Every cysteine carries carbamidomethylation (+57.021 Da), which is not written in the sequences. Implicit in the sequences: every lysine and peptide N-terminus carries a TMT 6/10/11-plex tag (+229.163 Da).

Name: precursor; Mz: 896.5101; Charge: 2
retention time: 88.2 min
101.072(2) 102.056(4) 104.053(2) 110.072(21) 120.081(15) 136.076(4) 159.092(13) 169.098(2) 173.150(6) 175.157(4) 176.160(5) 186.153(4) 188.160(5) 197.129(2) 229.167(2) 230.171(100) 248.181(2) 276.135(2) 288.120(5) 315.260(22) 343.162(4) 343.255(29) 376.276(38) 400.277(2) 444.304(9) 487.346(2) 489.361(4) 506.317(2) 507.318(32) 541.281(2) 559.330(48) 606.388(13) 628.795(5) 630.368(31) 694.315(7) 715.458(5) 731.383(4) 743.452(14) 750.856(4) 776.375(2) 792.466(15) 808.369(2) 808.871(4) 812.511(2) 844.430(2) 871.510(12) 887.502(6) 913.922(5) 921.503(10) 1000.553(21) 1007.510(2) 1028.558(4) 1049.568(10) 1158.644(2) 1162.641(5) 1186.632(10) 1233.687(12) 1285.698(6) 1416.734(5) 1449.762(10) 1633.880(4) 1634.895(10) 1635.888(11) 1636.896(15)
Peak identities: y1+ (376.276) | y2+ (507.318) | y3+ (606.388) | y4+ (792.466) | y5+ (921.503) | y6+ (1049.568) | y7+ (1162.641) | y8+ (1233.687) | y10+ (1449.762) | b1+ (343.255) | b2+ (444.304) | b3+ (559.330) | b4+ (630.368) | b5+ (743.452) | b6+ (871.510) | b7+ (1000.553) | b8+ (1186.632) | b9+ (1285.698) | b10+ (1416.734) | a1+ (315.260) | a5+ (715.458) | a8+ (1158.644) | precursor-H2O++ (887.502) | int(TDA) (288.120) | imm(Q) (101.072) | imm(E) (102.056) | imm(M) (104.053) | imm(W) (159.092) | tag ion (230.171)
Possible sequences:
* ITDAIQEWVMK	0.99
Mods: only the fixed ones
Precursor error: +2.8 ppm
Matched intensity: 74%
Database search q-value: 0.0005
Protein match: CTP synthase (CTPS1, A0A669BVP0)

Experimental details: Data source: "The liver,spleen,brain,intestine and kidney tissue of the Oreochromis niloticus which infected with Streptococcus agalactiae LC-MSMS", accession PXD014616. The sample analysed here came from Oreochromis niloticus niloticus. Experimental condition: fraction: 5. The sample was digested using trypsin. The measurements used Q Exactive as the mass spectrometer and HCD for fragmentation.